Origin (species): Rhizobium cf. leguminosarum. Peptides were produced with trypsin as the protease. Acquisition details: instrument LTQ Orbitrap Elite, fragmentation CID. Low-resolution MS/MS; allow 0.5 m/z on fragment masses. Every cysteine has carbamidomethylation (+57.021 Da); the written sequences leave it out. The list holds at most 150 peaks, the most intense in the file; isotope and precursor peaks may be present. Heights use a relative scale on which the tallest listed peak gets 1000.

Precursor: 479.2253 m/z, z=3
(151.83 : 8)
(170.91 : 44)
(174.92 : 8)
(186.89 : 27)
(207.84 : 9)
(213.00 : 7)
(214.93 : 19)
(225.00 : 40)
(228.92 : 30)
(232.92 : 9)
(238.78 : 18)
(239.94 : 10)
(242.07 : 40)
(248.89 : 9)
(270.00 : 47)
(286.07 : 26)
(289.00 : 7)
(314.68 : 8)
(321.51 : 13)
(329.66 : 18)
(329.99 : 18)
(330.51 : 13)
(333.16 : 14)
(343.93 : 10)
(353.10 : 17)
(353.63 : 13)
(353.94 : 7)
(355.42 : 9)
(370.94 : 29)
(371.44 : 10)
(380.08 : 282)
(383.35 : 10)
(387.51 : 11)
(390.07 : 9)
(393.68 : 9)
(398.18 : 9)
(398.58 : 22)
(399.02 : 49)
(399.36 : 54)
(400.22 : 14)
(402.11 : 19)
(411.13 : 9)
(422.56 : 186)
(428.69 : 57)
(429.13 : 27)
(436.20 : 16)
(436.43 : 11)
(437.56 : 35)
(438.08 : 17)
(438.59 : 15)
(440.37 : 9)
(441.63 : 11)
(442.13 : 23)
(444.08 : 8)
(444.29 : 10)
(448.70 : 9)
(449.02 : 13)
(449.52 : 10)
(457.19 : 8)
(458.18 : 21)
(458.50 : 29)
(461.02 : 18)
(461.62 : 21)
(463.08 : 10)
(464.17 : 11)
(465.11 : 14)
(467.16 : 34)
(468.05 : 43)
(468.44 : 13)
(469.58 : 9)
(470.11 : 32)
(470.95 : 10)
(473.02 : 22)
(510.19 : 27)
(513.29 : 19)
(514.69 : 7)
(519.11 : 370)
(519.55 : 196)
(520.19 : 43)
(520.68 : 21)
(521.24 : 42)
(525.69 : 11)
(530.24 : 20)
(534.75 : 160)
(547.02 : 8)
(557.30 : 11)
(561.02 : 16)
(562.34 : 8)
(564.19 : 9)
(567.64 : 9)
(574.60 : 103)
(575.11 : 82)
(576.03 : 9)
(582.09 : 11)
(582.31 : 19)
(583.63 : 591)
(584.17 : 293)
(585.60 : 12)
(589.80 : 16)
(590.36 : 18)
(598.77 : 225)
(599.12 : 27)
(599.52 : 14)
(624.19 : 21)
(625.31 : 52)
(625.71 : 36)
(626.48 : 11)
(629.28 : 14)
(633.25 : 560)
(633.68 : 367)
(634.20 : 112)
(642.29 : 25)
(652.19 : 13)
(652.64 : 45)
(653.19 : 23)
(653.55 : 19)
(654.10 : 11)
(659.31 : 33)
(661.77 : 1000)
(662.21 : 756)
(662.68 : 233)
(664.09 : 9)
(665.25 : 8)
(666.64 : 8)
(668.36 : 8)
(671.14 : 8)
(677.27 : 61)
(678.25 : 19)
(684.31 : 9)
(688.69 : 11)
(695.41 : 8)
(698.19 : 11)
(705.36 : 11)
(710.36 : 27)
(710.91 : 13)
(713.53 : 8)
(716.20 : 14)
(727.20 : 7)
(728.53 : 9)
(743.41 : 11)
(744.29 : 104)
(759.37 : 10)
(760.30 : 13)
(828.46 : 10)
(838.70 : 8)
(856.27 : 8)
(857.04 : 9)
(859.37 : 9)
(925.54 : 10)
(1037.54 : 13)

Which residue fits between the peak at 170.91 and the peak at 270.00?
The peaks are 99.09 apart, matching valine (V) with residue mass 99.07.

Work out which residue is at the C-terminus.
Arginine, symbol R.

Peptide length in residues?
It has 13 residues.

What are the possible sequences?
IGVEYDTHGMTGR, 0.99

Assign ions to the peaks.
b_2 at 170.91 | a_3 at 242.07 | b_3 at 270.00 | y_7++ at 380.08 | b_4 at 399.02 | y_11+++ at 422.56 | y_8++ at 437.56 | b_8++ at 458.18 | y_9++ at 519.11 | y_10-H2O++ at 574.60 | y_10++ at 583.63 | y_11++ at 633.25 | y_12++ at 661.77 | b_6 at 677.27 | b_6 isotope at 678.25

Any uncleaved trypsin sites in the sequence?
No.

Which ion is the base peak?
m/z 661.77, ion y_12++, the last 12 residues (GVEYDTHGMTGR), charge 2+.